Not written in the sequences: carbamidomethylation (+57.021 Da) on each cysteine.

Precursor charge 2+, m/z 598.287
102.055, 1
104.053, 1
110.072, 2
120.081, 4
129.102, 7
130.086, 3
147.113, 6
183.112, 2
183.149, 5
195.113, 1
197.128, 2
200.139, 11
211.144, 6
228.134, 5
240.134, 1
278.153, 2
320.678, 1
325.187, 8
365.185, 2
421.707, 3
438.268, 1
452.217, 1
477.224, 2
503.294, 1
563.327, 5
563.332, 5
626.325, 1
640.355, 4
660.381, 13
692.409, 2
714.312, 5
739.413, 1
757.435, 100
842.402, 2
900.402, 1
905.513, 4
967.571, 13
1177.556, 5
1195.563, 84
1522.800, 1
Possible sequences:
  [Gln->pyro-Glu]-QLEKDFSSMK | probable, 90%
Modified residues: cyclisation to pyroglutamate on the N-terminus
Chemical formula: C52H82N12O18S
Calculated monoisotopic mass: 1194.5591 Da
Explained intensity: 39%
Backbone bonds with an ion: 6 of 9
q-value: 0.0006
From protein: Large ribosomal subunit protein uL3 (RPL3, P39023)
Location: 145-154
Observed mass: 1194.559 Da
What each peak is: precursor 1195.563, y1-H2O 129.102, y1 147.113, y6 714.312, F immonium 120.081, y1-NH3 130.086, y7++ 421.707, y3 365.185, y8-H2O++ 477.224, y7 842.402, y2 278.153, a2 197.128, y4 452.217, E immonium 102.055, M immonium 104.053, b8-H2O 900.402

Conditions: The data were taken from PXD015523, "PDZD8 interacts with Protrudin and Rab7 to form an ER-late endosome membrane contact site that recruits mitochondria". Sample origin: Homo sapiens. The study identifies interaction partners of the ER protein PDZD8 and of Protrudin (ZFYVE27) to characterise an ER–late endosome membrane contact site. Endogenous proteins were immunoprecipitated from crosslinked HCT116 cells with anti-PDZD8 or anti-Protrudin antibodies, or without antibody as control, in three biological replicates each, and analysed by label-free mass spectrometry. Sample details: strain: HCT116; material: cells; treatment: DSP crosslinking; extract: immunoprecipitation, on-bead tryptic digest. The protease here was trypsin. The instrument used was Q Exactive Plus. The software merged each recognised isotope cluster into one peak at charge 1.